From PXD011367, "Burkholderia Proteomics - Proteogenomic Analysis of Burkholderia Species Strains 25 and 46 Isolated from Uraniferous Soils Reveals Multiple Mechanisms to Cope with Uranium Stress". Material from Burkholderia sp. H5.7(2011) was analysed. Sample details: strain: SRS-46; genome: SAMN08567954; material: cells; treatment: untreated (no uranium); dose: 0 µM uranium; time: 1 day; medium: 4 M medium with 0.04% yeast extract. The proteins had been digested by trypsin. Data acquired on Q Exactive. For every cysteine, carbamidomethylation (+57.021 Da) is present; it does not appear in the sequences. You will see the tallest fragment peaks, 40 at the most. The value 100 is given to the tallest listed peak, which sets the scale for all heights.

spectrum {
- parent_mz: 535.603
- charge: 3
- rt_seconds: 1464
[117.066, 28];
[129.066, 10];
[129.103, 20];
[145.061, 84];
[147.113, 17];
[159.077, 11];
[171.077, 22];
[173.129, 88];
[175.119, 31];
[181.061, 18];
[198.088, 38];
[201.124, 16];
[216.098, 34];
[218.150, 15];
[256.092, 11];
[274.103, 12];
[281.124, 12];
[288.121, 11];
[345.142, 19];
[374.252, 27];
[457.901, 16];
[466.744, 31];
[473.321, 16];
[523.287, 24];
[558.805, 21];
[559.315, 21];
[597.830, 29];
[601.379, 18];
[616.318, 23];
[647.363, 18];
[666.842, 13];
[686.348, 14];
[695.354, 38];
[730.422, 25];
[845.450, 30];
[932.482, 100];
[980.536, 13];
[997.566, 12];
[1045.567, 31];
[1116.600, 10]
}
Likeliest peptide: SGAGTDALSDEQVAKR - 99%
Calculated monoisotopic mass: 1603.7802 Da; Intensity explained: 79%; Backbone bonds with an ion: 13 of 15
Fragment annotation:
m/z 175.119: y1
m/z 374.252: y3
m/z 473.321: y4
m/z 601.379: y5
m/z 730.422: y6
m/z 845.450: y7
m/z 932.482: y8
m/z 466.744: y8 2+
m/z 1045.567: y9
m/z 523.287: y9 2+
m/z 1116.600: y10
m/z 558.805: y10 2+
m/z 616.318: y11 2+
m/z 666.842: y12 2+
m/z 695.354: y13 2+
m/z 145.061: b2
m/z 216.098: b3
m/z 686.348: y13-H2O 2+
m/z 198.088: b3-H2O
m/z 117.066: a2
m/z 129.066: internal GA
m/z 159.077: internal GT
m/z 173.129: internal LS-CO
m/z 201.124: internal LS
m/z 256.092: internal GTD-H2O
m/z 274.103: internal GTD
m/z 288.121: internal TDA
m/z 345.142: internal AGTD